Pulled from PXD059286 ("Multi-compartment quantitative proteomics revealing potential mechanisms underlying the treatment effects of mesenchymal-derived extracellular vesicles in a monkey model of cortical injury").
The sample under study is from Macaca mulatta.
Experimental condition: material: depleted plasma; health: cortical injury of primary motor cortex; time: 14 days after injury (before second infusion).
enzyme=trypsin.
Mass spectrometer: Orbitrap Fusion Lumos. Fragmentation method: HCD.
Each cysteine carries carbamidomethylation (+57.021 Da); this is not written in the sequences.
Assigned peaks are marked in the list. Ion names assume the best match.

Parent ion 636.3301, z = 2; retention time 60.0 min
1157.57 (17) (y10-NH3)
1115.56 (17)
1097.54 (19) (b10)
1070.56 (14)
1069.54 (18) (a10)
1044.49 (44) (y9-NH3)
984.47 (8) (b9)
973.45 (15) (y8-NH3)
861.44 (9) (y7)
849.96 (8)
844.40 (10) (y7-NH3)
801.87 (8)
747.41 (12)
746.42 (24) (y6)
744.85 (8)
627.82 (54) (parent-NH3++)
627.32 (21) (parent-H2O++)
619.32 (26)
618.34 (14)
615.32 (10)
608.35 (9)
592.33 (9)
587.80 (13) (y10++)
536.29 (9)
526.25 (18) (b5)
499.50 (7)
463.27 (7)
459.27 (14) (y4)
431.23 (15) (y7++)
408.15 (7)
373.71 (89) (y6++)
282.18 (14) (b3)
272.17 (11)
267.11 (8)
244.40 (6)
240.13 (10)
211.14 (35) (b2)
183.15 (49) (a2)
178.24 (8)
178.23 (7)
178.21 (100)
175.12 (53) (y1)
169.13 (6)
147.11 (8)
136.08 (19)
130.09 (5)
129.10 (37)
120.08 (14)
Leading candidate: PLAEDMRGNLR
Match probability: 99%
Competing matches: none in contention
PTMs: none
Formula: C52H90N18O17S
Calculated monoisotopic mass: 1270.6452 Da
Mass error: +0.3 ppm
Backbone bonds with an ion: 8 of 10
Precursor neutral mass: 1270.646 Da
Specificity: one end was not made by the enzyme
Residues whose order the peaks leave open: M6-R7, G8-N9